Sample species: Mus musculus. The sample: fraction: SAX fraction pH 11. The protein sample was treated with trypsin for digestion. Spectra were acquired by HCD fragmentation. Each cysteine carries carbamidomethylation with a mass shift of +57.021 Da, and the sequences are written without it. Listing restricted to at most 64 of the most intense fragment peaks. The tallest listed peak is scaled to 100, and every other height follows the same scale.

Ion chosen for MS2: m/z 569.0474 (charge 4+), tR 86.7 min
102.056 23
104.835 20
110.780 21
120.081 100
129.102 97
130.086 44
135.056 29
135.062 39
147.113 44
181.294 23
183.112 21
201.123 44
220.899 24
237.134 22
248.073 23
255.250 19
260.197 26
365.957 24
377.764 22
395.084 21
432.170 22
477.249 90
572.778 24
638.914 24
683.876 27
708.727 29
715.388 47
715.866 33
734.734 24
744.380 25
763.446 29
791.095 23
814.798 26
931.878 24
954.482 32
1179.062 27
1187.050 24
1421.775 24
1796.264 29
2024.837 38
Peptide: TPRVFNAGGAPRICALDCGLK (0.90)
Elemental formula: C97H161N31O28S2 | Calculated monoisotopic mass: 2272.1569 Da | Precursor mass error: +1.6 ppm | Matched intensity: 41% | Bonds covered: 6 of 20 | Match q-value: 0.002 | Taxon: Mus musculus | Neutral mass: 2272.160 Da | Stretches of unproven order: T1-N6, G9-D17, C18-G19
Peak identities: {"immonium F": 120.081, "y1-18": 129.102, "y1-17": 130.086, "y1": 147.113, "y2": 260.197, "y4": 477.249, "b6": 715.388, "y13^2": 715.866, "y14^2": 744.380, "b10-17": 954.482}